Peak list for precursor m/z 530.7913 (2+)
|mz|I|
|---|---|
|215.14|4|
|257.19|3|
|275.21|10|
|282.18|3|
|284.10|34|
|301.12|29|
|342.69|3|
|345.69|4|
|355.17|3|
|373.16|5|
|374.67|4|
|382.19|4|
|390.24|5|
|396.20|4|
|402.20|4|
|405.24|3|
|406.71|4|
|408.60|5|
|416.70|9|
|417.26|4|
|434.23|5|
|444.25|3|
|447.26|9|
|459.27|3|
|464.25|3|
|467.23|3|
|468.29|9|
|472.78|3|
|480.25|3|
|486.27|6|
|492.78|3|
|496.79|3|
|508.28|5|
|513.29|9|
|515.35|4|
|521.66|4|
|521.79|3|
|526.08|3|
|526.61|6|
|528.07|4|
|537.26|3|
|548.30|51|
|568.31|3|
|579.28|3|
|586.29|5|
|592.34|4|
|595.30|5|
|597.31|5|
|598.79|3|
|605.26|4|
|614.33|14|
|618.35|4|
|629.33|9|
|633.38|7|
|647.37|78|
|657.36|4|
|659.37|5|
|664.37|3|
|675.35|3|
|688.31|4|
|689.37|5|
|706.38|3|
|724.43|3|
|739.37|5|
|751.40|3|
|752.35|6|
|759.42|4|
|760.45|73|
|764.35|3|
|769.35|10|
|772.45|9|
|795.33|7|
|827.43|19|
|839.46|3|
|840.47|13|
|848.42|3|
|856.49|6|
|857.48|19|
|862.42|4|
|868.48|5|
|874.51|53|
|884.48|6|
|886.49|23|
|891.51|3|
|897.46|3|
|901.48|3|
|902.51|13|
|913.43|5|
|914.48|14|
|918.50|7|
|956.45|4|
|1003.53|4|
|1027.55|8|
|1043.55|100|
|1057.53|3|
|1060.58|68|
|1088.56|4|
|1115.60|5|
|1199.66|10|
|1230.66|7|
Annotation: b2-NH3 = 284.10 | b2 = 301.12 | y3 = 390.24 | b3-H2O = 396.20 | internal TGDK = 402.20 | y4 = 447.26 | b4 = 513.29 | parent-H2O²⁺ = 521.79 | y5 = 548.30 | b5-NH3 = 597.31 | b5 = 614.33 | y6 = 647.37 | y7 = 760.45 | b7-NH3 = 769.35 | y8-H2O = 856.49 | y8-NH3 = 857.48 | y8 = 874.51 | b8-NH3 = 897.46 | b8 = 914.48 | parent = 1060.58
Putative peptide: WNLVTGDKK
ID confidence: 0.99
Modifications: none
Molecular formula: C48H77N13O14
Monoisotopic mass: 1059.5713 Da
Explained intensity: 49%
Backbone bonds with an ion: 7 of 8
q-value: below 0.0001

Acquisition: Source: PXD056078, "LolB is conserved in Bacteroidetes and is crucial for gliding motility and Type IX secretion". Species of origin: Flavobacterium johnsoniae. Cleaved with trypsin. Which instrument? timsTOF Pro.